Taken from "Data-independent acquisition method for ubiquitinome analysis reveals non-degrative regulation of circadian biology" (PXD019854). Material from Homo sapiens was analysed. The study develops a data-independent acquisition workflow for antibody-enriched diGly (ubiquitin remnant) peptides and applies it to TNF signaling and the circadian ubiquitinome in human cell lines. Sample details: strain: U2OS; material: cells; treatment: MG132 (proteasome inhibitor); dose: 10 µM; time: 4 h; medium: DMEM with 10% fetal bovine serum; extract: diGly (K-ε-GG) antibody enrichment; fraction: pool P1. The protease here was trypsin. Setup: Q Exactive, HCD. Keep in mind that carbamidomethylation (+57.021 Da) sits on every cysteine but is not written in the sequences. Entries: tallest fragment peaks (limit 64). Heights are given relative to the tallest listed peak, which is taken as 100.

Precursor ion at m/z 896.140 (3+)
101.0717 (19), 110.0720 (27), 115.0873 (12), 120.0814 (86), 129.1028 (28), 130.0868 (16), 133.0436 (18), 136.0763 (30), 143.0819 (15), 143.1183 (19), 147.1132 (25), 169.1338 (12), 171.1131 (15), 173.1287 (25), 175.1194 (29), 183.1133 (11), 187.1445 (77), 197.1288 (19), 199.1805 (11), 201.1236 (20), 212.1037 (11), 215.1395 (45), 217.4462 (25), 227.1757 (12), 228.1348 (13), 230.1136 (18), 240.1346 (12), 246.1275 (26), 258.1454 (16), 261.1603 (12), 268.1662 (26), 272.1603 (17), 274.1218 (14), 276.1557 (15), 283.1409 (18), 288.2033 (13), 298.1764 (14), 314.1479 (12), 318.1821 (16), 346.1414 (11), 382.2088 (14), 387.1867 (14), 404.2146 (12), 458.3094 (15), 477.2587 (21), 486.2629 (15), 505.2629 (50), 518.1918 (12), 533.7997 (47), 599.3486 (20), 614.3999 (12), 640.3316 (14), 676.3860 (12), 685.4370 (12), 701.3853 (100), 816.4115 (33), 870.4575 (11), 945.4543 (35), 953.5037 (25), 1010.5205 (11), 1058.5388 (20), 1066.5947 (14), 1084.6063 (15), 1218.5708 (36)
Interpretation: TLGANAQTLTLLATVCLEDPVTQEK
Match confidence: 99%
PTMs: only the fixed ones
Chemical formula: C115H196N30O41S
Theoretical neutral mass: 2685.3895 Da
Backbone bonds with an ion: 12 of 24
Source protein: Anaphase-promoting complex subunit 7 (ANAPC7, Q9UJX3)
Position in protein: 402-426
Protein's organism: Homo sapiens
Residues the ladder does not order: T1-L2, A4-L11, L12-V15, P20-V21
Fragment ions: [(101.0717, "imm. Q"), (129.1028, "y1-H2O"), (130.0868, "y1-NH3"), (133.0436, "imm. C(cam)"), (147.1132, "y1"), (173.1287, "internal TV-CO"), (183.1133, "internal TV-H2O"), (187.1445, "a2"), (197.1288, "b2-H2O"), (199.1805, "internal LL-CO"), (201.1236, "internal TV"), (212.1037, "internal QT-H2O"), (215.1395, "b2"), (227.1757, "internal LL"), (230.1136, "internal QT"), (246.1275, "internal CL-CO"), (258.1454, "y2-H2O"), (272.1603, "b3"), (274.1218, "internal CL"), (276.1557, "y2"), (298.1764, "internal PVT"), (314.1479, "internal NAQ"), (387.1867, "y3-NH3"), (404.2146, "y3"), (505.2629, "y4"), (518.1918, "internal CLED"), (701.3853, "y6"), (816.4115, "y7"), (945.4543, "y8"), (953.5037, "b10-H2O"), (1058.5388, "y9"), (1066.5947, "b11-H2O"), (1084.6063, "b11"), (1218.5708, "y10")]
Further peaks fit a co-eluting peptide: IGFIFVVNDSEDVDGM(+15.99)QDAGVAVLR, charge 3, m/z 894.78; its peaks: b2 171.1131, y1 175.1194, y2 288.2033, b3 318.1821, y4 458.3094, y6 614.3999, y7 685.4370